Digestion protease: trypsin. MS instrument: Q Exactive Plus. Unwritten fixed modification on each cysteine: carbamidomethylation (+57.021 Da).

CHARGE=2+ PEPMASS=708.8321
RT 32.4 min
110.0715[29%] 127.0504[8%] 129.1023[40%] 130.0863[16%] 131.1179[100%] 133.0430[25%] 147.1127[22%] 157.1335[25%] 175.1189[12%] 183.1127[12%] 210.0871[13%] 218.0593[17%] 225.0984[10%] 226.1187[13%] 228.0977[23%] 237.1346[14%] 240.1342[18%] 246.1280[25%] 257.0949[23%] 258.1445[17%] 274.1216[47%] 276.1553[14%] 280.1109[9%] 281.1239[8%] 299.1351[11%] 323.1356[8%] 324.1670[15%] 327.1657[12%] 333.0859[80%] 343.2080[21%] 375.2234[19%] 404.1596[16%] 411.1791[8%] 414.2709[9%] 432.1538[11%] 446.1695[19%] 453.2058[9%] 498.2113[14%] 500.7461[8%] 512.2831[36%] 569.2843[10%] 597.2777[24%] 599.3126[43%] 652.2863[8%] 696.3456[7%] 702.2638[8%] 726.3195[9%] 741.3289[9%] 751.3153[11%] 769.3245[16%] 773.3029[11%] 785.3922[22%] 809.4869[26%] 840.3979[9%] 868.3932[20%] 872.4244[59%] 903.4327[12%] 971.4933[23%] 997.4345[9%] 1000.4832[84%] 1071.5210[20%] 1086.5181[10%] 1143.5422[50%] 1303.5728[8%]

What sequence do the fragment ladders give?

In neutral form, the 2+ precursor at m/z 708.8321 has a mass of 1415.650 Da.

Take water plus a proton (19.018) as the start and read the y series from the C-terminus:
y1 147.1127: +128.0949 = K
y2 276.1553: +129.0426 = E
y3 375.2234: +99.0681 = V
y4 512.2831: +137.0597 = H
y5 599.3126: +87.0295 = S
y6 785.3922: +186.0796 = W
y7 872.4244: +87.0322 = S
y8 971.4933: +99.0689 = V
y9 1086.5181: +115.0248 = D
y10 1143.5422: +57.0241 = G
y11 1303.5728: +160.0306 = C(+57.02)
The last y ion falls 113.08 short of MH+, which corresponds to L/I

b ladder, read from the N-terminal end, beginning with a proton (1.007):
b2 274.1216: +273.1143 = a gap consistent with C(+57.02) + L/I, or S + W
b4 446.1695: +172.0479 = a gap consistent with D + G

The match is the peptide LCGDVSWSHVEK. Its calculated mass is 1415.650 Da. The mass differences alone cannot distinguish L from I.

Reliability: almost certain, 99%
Fragment matches: 110.0715 is H immonium, 129.1023 is y1-H2O, 130.0863 is y1-NH3, 133.0430 is C(cam) immonium, 147.1127 is y1, 246.1280 is a2, 258.1445 is y2-H2O, 274.1216 is b2, 276.1553 is y2, 324.1670 is int SHV, 333.0859 is int CGD, 375.2234 is y3, 411.1791 is int WSH, 432.1538 is int CGDV, 446.1695 is b4, 453.2058 is int SHVE, 498.2113 is int SWSH, 512.2831 is y4, 599.3126 is y5, 652.2863 is y11(2+), 785.3922 is y6, 872.4244 is y7, 971.4933 is y8, 1086.5181 is y9, 1143.5422 is y10, 1303.5728 is y11